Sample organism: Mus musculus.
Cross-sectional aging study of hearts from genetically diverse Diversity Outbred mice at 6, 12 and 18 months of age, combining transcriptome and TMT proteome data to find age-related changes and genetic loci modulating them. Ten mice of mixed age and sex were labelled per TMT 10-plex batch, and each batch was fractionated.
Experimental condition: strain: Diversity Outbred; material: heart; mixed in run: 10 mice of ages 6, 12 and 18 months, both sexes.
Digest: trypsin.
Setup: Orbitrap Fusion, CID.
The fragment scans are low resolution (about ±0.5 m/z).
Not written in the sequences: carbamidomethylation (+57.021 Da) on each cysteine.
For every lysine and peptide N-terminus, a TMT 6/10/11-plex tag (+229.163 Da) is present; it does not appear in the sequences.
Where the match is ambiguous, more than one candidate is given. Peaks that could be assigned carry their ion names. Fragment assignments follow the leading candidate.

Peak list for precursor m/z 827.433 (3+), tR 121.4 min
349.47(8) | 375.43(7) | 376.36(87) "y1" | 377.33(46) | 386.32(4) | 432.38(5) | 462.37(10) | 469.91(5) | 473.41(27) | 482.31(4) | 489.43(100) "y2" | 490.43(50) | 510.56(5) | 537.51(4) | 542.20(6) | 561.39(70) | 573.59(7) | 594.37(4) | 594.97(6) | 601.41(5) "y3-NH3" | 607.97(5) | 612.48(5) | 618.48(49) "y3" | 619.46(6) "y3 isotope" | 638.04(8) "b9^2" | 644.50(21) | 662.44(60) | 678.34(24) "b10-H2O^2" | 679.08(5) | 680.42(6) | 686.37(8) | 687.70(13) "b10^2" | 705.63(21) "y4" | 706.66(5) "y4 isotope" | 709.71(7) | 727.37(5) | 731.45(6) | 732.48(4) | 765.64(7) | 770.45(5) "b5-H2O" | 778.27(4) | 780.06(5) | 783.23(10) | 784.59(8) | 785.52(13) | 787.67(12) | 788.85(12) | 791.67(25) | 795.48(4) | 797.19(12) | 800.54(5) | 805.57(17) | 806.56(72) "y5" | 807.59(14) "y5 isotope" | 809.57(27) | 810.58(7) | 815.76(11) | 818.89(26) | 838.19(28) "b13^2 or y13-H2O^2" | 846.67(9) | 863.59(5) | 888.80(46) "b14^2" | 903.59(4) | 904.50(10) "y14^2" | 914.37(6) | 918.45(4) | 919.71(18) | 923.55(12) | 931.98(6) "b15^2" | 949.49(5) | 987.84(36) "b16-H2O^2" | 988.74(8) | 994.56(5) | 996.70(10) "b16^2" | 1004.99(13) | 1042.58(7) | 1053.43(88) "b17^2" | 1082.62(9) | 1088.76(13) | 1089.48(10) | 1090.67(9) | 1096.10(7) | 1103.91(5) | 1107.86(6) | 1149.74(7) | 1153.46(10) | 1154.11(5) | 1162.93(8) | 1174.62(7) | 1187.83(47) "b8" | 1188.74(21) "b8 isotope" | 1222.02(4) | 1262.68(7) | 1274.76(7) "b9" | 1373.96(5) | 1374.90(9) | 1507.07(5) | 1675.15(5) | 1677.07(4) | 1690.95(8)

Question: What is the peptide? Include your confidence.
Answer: VQDTDNWVSVDSVTSEIK (confidence 0.99)

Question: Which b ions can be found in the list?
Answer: b8, b9, b10, b14, b15, b16 and b17.

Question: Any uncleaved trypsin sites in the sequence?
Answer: No site was missed.

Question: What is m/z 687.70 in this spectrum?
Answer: The peak at m/z 687.70 is b10^2: the first 10 residues (VQDTDNWVSV), charge 2+.

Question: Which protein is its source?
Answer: Desmoglein-2 (Dsg2, O55111), residues 436 to 453.